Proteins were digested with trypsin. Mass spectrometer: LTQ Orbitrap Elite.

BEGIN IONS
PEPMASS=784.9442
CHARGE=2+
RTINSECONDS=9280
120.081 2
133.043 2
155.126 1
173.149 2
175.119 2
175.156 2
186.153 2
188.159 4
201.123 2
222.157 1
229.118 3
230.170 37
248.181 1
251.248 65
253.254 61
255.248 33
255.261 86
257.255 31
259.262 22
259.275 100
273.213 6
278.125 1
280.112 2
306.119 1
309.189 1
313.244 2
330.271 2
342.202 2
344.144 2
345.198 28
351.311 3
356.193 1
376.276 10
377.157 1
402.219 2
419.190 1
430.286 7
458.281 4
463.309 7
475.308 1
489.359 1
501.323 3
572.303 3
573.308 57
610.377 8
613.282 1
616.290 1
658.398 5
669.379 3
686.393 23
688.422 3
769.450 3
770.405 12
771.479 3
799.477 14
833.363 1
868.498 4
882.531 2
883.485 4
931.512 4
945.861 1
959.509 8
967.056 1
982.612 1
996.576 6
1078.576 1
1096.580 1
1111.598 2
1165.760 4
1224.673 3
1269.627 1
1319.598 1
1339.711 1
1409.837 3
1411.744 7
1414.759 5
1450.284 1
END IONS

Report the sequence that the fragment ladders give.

Precursor neutral mass is 1567.874 Da (m/z 784.9442, charge state 2+).

y-ion series, C-terminus onward, starting at 19.018 (water plus a proton):
y1 376.276: +357.258 = K(+229.16)
y2 463.309: +87.033 = S
y3 610.377: +147.068 = F
y4 770.405: +160.028 = C(+57.02)
y5 883.485: +113.080 = L/I
y6 996.576: +113.091 = L/I
y7 1111.598: +115.022 = D
From the final y ion to the full peptide (MH+): 457.28 = a gap that could be D + L/I, or E + V, after taking off the terminal +229.16

b series, N-terminal end first, starting from the mass of a proton (1.007):
b1 345.198: +344.191 = D with the terminal +229.16
b2 458.281: +113.083 = L/I
b3 573.308: +115.027 = D
b4 686.393: +113.085 = L/I
b5 799.477: +113.084 = L/I
b6 959.509: +160.032 = C(+57.02)
Spacing between the final b ion and MH+ minus water: 591.36 = a stretch that the mass alone does not identify

Match = (tmt)-DIDLLC(cam)FSK(tmt), mass (calc.) = 1567.869 Da. These steps cannot tell L from I.

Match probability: 99%
Peak labels: imm F 120.081, imm C(cam) 133.043, intact tag 230.170, int IDL 342.202, b1 345.198, y1 376.276, a2 430.286, b2 458.281, y2 463.309, b3 573.308, y3 610.377, a4 658.398, b4 686.393, y4 770.405, a5 771.479, b5 799.477, y5 883.485, a6 931.512, b6 959.509, y6 996.576, y7 1111.598